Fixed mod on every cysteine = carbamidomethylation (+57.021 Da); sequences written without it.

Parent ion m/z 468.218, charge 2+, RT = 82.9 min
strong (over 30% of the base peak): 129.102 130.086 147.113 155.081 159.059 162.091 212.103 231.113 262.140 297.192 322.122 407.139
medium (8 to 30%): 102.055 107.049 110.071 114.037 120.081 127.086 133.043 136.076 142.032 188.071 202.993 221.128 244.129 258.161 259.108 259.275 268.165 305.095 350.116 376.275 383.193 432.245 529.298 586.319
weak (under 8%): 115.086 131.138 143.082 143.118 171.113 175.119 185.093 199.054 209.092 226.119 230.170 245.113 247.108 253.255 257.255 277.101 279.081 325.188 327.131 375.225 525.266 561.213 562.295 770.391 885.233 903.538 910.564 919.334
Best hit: (+26)-CYGPGLDK
Posterior probability: 90%
Theoretical neutral mass: 934.4219 Da
Explained intensity: 50%
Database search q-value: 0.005
Source protein: Calponin-homology (CH) domain-containing protein (MGAL_10B092334B, A0A8B6CEG0)
Species: Mytilus galloprovincialis
Measured neutral mass: 934.421 Da
Order not fixed by the main ion series: C1-Y2
Peak assignments: y1-18 at 129.10; y1-17 at 130.09; imm. C(cam) at 133.04; imm. Y at 136.08; y1 at 147.11; a1 at 159.06; internal-GPG at 212.10; y2-18 at 244.13; y2-17 at 245.11; y2 at 262.14; internal-PGL at 268.17; a2 at 322.12; internal-GPGL at 325.19; b2 at 350.12; y3 at 375.23; internal-PGLD at 383.19; b3 at 407.14; y4 at 432.25; y5 at 529.30; b5 at 561.21; y6 at 586.32

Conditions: The specimen is from Mytilus galloprovincialis. Sample conditions: run type: fraction series; material: hemocytes; tmt mix: 5 control and 5 Vibrio splendidus infected pools; fraction: high pH fraction 1. The digestion used trypsin. What were the spectra measured on? LTQ Orbitrap Elite.